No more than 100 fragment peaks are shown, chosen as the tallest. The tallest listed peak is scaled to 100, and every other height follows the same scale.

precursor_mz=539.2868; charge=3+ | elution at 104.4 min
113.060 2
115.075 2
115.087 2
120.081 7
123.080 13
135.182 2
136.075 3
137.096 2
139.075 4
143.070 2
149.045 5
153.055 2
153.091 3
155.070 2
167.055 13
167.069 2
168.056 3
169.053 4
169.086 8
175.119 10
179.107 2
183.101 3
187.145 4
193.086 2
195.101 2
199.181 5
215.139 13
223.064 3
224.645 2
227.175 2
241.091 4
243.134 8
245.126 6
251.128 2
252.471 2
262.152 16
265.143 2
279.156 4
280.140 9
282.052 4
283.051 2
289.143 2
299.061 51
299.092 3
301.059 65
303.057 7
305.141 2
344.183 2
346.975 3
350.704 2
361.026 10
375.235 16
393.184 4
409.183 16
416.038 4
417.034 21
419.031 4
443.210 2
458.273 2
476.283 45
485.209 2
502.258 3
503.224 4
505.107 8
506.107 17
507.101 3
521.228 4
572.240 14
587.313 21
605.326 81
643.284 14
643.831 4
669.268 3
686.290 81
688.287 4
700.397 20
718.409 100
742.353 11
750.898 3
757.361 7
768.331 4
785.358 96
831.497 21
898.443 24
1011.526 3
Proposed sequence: (+43.01)-VHEYNVLLETLSR (confidence 0.99)
Mods: carbamylation on the N-terminus | Molecular formula: C71H114N20O23 | Protein: Alpha-2-macroglobulin receptor-associated protein (LRPAP1, P30533) | Protein's organism: Homo sapiens | Observed mass: 1614.839 Da | Order not shown by the fragments: V1-H2, Y4-N5
Peaks accounted for: a1 115.087 | imm Y 136.075 | y1 175.119 | int. TL-CO 187.145 | int. LL-CO 199.181 | int. TL 215.139 | int. LL 227.175 | int. LE 243.134 | y2-NH3 245.126 | y2 262.152 | b2 280.140 | int. LET 344.183 | y6-H2O^2 350.704 | y3 375.235 | b6^2 393.184 | b3 409.183 | y4-H2O 458.273 | y4 476.283 | y5-H2O 587.313 | y5 605.326 | b5-NH3 669.268 | b5 686.290 | y6-H2O 700.397 | y6 718.409 | a6 757.361 | b6-NH3 768.331 | b6 785.358 | y7 831.497 | b7 898.443 | b8 1011.526

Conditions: Species sampled: Homo sapiens. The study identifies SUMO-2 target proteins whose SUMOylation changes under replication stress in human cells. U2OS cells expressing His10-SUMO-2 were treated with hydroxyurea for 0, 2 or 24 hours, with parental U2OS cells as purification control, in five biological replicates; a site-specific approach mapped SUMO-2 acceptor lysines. Conditions of this sample: strain: U2OS; extract: His10-SUMO-2 conjugate purification (denaturing). The peptides come from proteins digested with trypsin. Fragmentation mode: HCD.